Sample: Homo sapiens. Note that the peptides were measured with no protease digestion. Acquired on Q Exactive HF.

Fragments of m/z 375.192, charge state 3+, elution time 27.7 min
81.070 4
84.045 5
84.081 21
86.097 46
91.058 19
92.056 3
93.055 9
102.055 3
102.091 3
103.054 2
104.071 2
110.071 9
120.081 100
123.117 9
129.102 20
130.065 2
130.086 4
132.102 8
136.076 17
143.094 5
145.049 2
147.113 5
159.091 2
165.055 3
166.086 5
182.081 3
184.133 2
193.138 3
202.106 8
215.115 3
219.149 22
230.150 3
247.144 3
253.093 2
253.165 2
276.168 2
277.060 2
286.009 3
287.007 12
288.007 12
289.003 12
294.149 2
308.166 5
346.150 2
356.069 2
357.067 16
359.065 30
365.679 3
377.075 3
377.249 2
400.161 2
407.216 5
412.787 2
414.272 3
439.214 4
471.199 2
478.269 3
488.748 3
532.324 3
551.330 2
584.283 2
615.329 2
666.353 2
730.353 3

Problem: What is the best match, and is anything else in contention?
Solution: FVFDHALM[Oxidation]K, firm, 99%

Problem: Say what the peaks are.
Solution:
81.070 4 n/a
84.045 5 n/a
84.081 21 imm K-NH3
86.097 46 imm L/I
91.058 19 n/a
92.056 3 n/a
93.055 9 n/a
102.055 3 n/a
102.091 3 n/a
103.054 2 n/a
104.071 2 n/a
110.071 9 imm H
120.081 100 imm F
123.117 9 n/a
129.102 20 y1-H2O
130.065 2 n/a
130.086 4 y1-NH3
132.102 8 n/a
136.076 17 n/a
143.094 5 n/a
145.049 2 n/a
147.113 5 y1
159.091 2 n/a
165.055 3 n/a
166.086 5 n/a
182.081 3 n/a
184.133 2 n/a
193.138 3 n/a
202.106 8 n/a
215.115 3 n/a
219.149 22 a2
230.150 3 y2-CH4SO
247.144 3 b2
253.093 2 internal DH
253.165 2 n/a
276.168 2 y5-CH4SO++
277.060 2 n/a
286.009 3 n/a
287.007 12 n/a
288.007 12 n/a
289.003 12 n/a
294.149 2 y2
308.166 5 y5++
346.150 2 n/a
356.069 2 n/a
357.067 16 n/a
359.065 30 n/a
365.679 3 y6++
377.075 3 n/a
377.249 2 n/a
400.161 2 internal FDH
407.216 5 y7-CH4SO++
412.787 2 n/a
414.272 3 y4-CH4SO
439.214 4 y7++
471.199 2 internal FDHA
478.269 3 y4
488.748 3 y8++
532.324 3 n/a
551.330 2 y5-CH4SO
584.283 2 n/a
615.329 2 y5
666.353 2 y6-CH4SO
730.353 3 y6

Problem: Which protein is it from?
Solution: Lathosterol oxidase (SC5D, O75845), residues 56 to 64.

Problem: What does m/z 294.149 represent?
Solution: m/z 294.149 corresponds to y2, i.e. the last 2 residues (MK), charge 1+.

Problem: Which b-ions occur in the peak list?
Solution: b2.

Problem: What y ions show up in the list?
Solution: y1, y2, y4, y5, y6, y7 and y8.